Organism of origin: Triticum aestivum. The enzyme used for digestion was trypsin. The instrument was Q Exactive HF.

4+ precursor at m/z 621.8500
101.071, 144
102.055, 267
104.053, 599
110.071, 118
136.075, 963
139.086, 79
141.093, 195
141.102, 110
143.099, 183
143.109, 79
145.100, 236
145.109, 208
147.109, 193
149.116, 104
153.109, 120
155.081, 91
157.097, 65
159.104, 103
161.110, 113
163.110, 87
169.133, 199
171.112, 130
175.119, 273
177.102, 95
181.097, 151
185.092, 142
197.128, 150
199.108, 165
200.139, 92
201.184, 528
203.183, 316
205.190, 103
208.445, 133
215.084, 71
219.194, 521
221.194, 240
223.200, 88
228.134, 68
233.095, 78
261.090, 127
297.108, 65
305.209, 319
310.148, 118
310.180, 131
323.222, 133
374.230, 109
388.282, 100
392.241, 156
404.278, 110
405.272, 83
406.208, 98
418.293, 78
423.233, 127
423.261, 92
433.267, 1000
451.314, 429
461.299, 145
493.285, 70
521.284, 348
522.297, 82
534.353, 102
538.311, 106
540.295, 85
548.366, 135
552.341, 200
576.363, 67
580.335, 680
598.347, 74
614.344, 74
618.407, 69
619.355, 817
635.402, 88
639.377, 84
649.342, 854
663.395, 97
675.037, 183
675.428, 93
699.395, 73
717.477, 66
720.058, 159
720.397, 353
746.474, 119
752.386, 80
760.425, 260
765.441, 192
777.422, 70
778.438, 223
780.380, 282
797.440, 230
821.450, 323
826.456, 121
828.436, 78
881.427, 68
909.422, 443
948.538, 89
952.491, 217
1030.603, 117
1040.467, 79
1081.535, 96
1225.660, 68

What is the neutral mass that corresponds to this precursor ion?
2483.371 Da [(m/z − 1.00728) × 4].

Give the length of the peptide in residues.
The peptide is 13 residues long.

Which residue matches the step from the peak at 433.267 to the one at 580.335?
The peaks are 147.068 apart, matching phenylalanine (F) with residue mass 147.068.

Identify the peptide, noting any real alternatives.
[iTRAQ8plex]-QFPTIGFEK[iTRAQ8plex]ETM[Oxidation]K[iTRAQ8plex], very high

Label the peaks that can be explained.
433.267 (b1) | 580.335 (b2) | 104.053 (imm(M)) | 451.314 (y1) | 305.209 (cleaved tag) | 102.055 (imm(E)) | 760.425 (b4-H2O) | 797.440 (y8²⁺) | 778.438 (b4) | 552.341 (a2) | 765.441 (y8-CH4SO²⁺) | 101.071 (imm(Q)) | 534.353 (y2-CH4SO) | 406.208 (y4-NH3²⁺) | 663.395 (K[iTRAQ8plex]ET internal) | 948.538 (b6) | 635.402 (y3-CH4SO) | 405.272 (a1) | 828.436 (y4) | 598.347 (y2) | 699.395 (y3)

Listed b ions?
b1, b2, b4 and b6.

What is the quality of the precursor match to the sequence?
The error is -6.2 ppm, given a calculated m/z of 621.8538.

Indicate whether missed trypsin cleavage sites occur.
The chain stayed uncut after K9, which makes 1.